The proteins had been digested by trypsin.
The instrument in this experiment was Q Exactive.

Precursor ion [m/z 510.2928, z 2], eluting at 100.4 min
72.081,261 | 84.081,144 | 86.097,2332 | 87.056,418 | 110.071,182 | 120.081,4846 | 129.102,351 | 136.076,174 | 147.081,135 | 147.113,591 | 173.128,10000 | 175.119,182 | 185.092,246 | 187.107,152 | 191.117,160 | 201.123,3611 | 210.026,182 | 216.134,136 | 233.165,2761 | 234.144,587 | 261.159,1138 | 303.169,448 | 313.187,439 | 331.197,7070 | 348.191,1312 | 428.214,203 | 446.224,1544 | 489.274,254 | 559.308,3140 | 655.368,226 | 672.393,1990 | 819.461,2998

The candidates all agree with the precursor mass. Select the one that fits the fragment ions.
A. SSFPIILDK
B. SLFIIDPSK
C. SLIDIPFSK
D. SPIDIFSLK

B, that is, SLFIIDPSK. Number of matched b and y ions: 1 for A, 9 for B, 4 for C and 2 for D.

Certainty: 99%
Explained peaks: 147.113 -> y1, 234.144 -> y2, 331.197 -> y3, 446.224 -> y4, 559.308 -> y5, 672.393 -> y6, 819.461 -> y7, 201.123 -> b2, 348.191 -> b3, 129.102 -> y1-H2O, 216.134 -> y2-H2O, 313.187 -> y3-H2O, 428.214 -> y4-H2O, 655.368 -> y6-NH3, 173.128 -> a2, 185.092 -> internal PS, 233.165 -> internal LF-CO, 261.159 -> internal LF, 84.081 -> immonium K-NH3, 86.097 -> immonium L/I, 120.081 -> immonium F